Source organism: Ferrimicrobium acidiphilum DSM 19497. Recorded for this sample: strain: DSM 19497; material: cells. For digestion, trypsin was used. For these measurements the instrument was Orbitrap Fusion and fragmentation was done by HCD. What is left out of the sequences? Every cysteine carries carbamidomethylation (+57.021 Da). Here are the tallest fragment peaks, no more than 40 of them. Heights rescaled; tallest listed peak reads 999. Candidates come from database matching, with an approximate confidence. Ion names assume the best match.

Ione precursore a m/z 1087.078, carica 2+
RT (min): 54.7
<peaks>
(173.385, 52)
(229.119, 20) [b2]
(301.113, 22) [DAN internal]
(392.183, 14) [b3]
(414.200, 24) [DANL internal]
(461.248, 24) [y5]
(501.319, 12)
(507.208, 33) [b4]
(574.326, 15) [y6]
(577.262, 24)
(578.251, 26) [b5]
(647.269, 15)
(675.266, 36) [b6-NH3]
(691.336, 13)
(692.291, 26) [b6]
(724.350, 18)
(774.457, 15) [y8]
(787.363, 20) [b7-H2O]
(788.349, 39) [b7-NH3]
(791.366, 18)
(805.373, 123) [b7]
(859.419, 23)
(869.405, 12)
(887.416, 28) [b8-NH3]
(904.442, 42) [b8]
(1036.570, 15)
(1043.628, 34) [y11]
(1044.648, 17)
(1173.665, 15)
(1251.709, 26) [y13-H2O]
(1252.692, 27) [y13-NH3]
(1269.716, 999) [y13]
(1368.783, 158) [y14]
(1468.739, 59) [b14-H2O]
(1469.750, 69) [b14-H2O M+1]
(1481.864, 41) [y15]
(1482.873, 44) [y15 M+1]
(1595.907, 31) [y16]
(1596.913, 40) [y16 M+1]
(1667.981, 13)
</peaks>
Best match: DLYDANLVPEGVLSLLTAGGR
Probability correct: 99%
PTMs: none
Molecular formula: C96H157N25O32
Calculated mass: 2172.1426 Da
Cleavages seen: 11 of 20
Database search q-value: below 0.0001
Source protein: 3,4-dehydroadipyl-CoA semialdehyde dehydrogenase (boxD, A0A0D8FS84)
Neutral mass: 2172.141 Da